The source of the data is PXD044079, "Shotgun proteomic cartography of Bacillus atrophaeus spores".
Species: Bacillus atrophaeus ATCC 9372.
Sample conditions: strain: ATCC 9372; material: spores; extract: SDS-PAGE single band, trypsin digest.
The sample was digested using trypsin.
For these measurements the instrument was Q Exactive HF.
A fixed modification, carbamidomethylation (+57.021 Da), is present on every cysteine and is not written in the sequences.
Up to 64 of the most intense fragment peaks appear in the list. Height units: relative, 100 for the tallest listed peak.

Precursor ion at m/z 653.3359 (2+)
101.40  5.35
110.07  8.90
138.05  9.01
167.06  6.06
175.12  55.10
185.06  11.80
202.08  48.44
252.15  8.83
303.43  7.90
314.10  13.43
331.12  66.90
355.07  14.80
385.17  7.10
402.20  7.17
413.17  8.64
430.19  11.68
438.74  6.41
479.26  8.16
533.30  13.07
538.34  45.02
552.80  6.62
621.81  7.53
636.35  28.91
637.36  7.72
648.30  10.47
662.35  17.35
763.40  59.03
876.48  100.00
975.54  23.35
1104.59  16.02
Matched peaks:
* 175.12 = y1
* 533.30 = y4
* 662.35 = y5
* 763.40 = y6
* 876.48 = y7
* 438.74 = y7++
* 975.54 = y8
* 1104.59 = y9
* 552.80 = y9++
* 202.08 = b2
* 331.12 = b3
* 430.19 = b4
* 185.06 = b2-NH3
* 314.10 = b3-NH3
* 413.17 = b4-NH3
* 402.20 = a4
Peptide call: SNEVLTETKER (confidence 99%)
Error: +0.0 ppm | Bond coverage: 7 of 10 | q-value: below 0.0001 | Protein's organism: Bacillus atrophaeus | Measured neutral mass: 1304.657 Da